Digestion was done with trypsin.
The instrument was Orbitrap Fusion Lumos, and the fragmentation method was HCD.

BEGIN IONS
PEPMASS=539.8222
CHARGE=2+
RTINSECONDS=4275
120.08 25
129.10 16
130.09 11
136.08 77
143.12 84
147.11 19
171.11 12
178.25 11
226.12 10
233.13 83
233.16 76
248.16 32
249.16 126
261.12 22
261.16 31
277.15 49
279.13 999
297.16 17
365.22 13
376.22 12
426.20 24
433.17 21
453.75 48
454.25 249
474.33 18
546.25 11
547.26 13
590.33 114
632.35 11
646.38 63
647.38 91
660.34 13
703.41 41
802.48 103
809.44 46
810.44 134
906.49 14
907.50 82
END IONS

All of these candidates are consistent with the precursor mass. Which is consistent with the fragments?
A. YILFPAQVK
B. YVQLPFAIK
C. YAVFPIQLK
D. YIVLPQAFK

YIVLPQAFK, option D. Series b and y, matched ions: 3 for A, 1 for B, 1 for C and 7 for D.

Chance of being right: 0.90
Peak labels: 249.16 a2, 590.33 y5, 802.48 y7, 136.08 imm. Y, 277.15 b2, 703.41 y6, 120.08 imm. F, 147.11 y1, 297.16 PQA internal, 129.10 y1-H2O, 365.22 y3, 376.22 b3, 130.09 y1-NH3
Further peaks fit a co-eluting peptide: GLPYGDLLTK (2+, m/z 538.80): 171.11 b2, 248.16 y2, 474.33 y4, 646.38 y6, 809.44 y7, 906.49 y8